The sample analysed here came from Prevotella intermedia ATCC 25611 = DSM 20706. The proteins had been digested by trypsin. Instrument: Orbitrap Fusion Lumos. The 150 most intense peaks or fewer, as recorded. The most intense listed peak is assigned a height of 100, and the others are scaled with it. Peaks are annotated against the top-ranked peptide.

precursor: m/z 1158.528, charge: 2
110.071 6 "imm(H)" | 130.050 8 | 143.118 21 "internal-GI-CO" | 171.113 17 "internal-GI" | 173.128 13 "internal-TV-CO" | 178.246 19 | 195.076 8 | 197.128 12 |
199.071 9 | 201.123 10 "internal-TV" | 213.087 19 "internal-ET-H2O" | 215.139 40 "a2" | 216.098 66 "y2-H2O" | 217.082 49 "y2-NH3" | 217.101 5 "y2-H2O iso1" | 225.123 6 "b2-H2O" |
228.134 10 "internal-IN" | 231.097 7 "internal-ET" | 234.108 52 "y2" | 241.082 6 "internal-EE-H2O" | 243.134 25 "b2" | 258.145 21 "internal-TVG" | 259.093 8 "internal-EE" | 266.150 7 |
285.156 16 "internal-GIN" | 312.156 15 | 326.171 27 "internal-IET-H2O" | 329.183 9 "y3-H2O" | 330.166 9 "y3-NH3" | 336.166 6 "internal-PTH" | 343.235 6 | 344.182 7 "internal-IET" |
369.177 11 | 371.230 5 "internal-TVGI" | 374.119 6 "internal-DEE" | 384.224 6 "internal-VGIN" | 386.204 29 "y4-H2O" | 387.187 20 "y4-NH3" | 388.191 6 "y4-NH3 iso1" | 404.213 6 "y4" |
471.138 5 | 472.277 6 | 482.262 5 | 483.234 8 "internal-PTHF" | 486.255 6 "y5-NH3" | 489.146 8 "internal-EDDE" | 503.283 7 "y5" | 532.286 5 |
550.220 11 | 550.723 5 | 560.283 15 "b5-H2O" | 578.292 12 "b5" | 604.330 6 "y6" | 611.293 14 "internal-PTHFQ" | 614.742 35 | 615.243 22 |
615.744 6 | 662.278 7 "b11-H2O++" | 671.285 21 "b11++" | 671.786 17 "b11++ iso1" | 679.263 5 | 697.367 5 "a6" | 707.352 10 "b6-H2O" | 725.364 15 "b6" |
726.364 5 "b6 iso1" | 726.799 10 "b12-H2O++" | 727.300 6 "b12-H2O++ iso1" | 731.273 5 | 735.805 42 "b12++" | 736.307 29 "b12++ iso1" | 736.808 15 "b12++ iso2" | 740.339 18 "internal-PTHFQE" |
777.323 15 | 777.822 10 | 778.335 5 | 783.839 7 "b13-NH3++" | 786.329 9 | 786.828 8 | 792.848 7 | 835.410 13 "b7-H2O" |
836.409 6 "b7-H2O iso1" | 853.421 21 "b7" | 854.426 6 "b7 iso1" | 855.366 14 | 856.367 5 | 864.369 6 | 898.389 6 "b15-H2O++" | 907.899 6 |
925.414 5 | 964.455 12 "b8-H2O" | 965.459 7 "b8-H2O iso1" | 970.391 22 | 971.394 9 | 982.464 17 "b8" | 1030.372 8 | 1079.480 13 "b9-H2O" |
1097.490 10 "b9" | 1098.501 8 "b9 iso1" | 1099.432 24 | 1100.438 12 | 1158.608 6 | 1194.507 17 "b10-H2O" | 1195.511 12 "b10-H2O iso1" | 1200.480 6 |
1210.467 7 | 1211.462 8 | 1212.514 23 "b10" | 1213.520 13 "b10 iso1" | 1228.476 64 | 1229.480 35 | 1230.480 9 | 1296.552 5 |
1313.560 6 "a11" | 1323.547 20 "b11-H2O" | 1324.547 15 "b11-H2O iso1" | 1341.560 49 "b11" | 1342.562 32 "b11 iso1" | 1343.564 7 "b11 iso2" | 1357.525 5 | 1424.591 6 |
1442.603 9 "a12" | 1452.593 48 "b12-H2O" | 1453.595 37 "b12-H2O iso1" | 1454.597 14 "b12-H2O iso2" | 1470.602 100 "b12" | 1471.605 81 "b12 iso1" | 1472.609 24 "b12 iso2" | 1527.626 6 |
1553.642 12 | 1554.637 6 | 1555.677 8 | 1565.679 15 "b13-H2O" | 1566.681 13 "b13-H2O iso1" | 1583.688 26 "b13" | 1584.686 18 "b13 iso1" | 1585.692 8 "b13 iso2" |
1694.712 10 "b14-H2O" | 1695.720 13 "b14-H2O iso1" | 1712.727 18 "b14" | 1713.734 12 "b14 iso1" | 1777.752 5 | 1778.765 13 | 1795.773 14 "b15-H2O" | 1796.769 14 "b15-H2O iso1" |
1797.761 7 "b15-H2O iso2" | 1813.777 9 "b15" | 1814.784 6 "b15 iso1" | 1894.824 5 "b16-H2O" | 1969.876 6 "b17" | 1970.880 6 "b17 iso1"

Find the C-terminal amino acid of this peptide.
Threonine, i.e. T.

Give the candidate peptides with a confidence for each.
  EIPTHFQEDDEEIETVGINT	very high, 98%

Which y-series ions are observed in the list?
y2, y4, y5 and y6.

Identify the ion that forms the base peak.
The peak at m/z 1470.602 is assigned to b12, which represents the first 12 residues (EIPTHFQEDDEE), charge 1+.

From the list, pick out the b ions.
b2, b5, b6, b7, b8, b9, b10, b11, b12, b13, b14, b15 and b17.